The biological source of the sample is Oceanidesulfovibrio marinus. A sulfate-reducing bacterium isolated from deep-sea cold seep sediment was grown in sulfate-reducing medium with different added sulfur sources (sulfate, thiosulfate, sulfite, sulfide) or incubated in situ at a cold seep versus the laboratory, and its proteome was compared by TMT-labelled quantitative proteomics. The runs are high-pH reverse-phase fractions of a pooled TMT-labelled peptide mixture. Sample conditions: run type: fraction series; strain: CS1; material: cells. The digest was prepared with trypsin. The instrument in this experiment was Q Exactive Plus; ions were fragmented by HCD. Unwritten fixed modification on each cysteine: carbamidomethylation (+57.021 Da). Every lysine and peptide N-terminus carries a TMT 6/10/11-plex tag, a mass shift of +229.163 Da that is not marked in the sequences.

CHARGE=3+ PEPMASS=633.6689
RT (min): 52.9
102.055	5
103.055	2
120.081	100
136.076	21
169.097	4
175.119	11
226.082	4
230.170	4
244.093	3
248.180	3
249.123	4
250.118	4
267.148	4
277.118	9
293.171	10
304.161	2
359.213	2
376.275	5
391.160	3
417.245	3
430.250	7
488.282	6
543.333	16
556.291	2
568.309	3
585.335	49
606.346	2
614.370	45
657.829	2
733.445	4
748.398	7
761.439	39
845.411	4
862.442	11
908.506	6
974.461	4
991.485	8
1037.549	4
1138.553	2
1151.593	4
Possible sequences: {"EALAFFENYPALER": "very high"}
PTMs: only the fixed ones; Formula: C86[13C]4H132N19[15N]O25; Theoretical neutral mass: 1897.9777 Da; Explained intensity: 94%; Cleavages seen: 13 of 13; Observed mass: 1897.985 Da; Order not shown by the fragments: none
Fragment assignments:
102.055	5 "Imm-E"
103.055	2 "n/a"
120.081	100 "Imm-F"
136.076	21 "Imm-Y"
169.097	4 "internal-PA"
175.119	11 "y1"
226.082	4 "internal-EN-H2O"
230.170	4 "cleaved tag"
244.093	3 "internal-EN"
248.180	3 "n/a"
249.123	4 "internal-FE-CO"
250.118	4 "n/a"
267.148	4 "n/a"
277.118	9 "internal-FE"
293.171	10 "y5(2+)"
304.161	2 "y2"
359.213	2 "b1"
376.275	5 "n/a"
391.160	3 "internal-FEN"
417.245	3 "y3"
430.250	7 "b2"
488.282	6 "y4"
543.333	16 "b3"
556.291	2 "n/a"
568.309	3 "y5-NH3"
585.335	49 "y5"
606.346	2 "n/a"
614.370	45 "b4"
657.829	2 "n/a"
733.445	4 "a5"
748.398	7 "y6"
761.439	39 "b5"
845.411	4 "y7-NH3"
862.442	11 "y7"
908.506	6 "b6"
974.461	4 "y8-NH3"
991.485	8 "y8"
1037.549	4 "b7"
1138.553	2 "y9"
1151.593	4 "b8"